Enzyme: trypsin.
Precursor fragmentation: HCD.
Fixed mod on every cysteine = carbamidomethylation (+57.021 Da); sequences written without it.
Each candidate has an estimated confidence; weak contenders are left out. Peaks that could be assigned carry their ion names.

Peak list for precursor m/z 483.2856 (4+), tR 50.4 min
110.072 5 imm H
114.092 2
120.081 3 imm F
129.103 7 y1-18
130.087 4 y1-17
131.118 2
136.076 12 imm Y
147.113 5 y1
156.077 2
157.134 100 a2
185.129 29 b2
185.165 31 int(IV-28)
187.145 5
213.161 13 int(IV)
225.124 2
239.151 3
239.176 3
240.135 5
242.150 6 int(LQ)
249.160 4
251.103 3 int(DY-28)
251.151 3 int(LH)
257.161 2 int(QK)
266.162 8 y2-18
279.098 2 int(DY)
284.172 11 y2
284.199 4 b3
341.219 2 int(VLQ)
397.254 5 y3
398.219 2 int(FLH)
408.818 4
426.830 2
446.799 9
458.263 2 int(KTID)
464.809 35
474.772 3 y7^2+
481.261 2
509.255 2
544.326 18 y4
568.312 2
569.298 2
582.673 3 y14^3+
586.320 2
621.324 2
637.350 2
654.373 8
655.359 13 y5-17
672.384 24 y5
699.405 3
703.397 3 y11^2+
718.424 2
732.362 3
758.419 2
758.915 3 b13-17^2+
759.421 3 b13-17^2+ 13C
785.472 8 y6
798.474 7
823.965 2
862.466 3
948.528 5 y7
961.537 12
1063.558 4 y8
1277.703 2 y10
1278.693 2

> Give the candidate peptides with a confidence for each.
  AIVLQKTIDYIQFLHK (prob. 99%)

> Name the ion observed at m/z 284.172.
At m/z 284.172: y2, corresponding to the last 2 residues (HK), charge 1+.

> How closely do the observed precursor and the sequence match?
The error is +2.3 ppm relative to the theoretical m/z of 483.2845.

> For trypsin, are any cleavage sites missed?
The count is 1, after K6.

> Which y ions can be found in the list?
y1, y2, y3, y4, y5, y6, y7, y8, y10, y11 and y14.